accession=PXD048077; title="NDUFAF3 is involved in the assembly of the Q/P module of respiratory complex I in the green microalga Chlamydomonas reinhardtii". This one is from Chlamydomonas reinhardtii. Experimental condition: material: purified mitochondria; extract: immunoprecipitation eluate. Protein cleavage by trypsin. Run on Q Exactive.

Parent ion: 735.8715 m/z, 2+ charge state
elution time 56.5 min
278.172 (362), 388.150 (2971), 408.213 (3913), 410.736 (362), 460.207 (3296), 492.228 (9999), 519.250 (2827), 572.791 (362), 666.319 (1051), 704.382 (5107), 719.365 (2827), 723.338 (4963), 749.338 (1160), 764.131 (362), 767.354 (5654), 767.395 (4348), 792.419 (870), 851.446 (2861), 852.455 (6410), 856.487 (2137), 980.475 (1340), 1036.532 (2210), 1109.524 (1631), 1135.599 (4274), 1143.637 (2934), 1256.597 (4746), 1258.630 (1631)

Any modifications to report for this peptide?
No, nothing to report.

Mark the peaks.
492.228 y4; 704.382 y6 +LV; 851.446 y7 +F; 980.475 y8 +E; 1109.524 y9 +E; 1256.597 y10 +F; 767.354 b6; 1036.532 b9 +LVG; 749.338 b6-H2O

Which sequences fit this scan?
ITFEEFLVGMER, 99%

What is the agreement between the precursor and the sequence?
The m/z calculates to 735.8685, so the error is +4.1 ppm.

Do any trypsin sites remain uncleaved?
Missed cleavages: none.

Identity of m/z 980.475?
mz=980.475; ion=y8; description=the last 8 residues (EFLVGMER), charge 1+